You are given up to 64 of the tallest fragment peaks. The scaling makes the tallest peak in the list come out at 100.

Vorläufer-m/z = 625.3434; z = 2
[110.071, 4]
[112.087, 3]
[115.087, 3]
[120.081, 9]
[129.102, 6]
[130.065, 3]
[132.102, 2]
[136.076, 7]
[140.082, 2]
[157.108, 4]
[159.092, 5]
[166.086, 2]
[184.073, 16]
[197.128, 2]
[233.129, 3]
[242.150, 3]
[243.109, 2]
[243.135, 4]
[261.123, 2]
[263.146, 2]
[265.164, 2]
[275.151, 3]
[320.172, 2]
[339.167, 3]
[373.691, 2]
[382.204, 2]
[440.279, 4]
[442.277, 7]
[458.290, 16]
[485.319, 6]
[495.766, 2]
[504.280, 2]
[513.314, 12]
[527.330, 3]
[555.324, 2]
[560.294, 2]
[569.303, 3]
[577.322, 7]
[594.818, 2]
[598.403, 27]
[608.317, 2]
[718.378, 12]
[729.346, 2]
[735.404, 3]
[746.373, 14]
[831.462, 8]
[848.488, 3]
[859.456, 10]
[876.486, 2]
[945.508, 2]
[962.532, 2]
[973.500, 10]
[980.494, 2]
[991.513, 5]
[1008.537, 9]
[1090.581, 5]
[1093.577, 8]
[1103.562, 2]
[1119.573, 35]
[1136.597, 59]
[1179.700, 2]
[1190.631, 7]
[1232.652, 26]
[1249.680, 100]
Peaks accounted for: 132.102 = y1; 1093.577 = y8; 320.172 = b2; 577.322 = b4; 382.204 = b5(2+); 876.486 = b6; 495.766 = b7(2+); 242.150 = y2-H2O; 243.135 = y2-NH3; 560.294 = b4-NH3; 746.373 = b5-NH3; 373.691 = b5-NH3(2+); 859.456 = b6-NH3; 973.500 = b7-NH3; 848.488 = a6; 1249.680 = p; 112.087 = immonium R-NH3; 136.076 = immonium Y; 159.092 = immonium W
Peptide: RYTRWINQL - almost certain, 99%
Mods: none
Formula: C57H88N18O14
Precursor error: -0.4 ppm
Backbone bonds with an ion: 7 of 8
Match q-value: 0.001
Source protein: Queuosine-tRNA galactosyltransferase (B3GNTL1, Q67FW5)
Residues: 137-145
Taxon: Homo sapiens
Neutral mass: 1248.672 Da

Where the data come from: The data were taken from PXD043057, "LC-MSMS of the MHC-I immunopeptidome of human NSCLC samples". Biological source: Homo sapiens. Sample conditions: material: lung tumor tissue; clinical group: non-small cell lung carcinoma; extract: MHC class I immunoprecipitation (W6/32), eluted peptides. No enzymatic digestion preceded the measurement of these peptides. Acquired on orbitrap.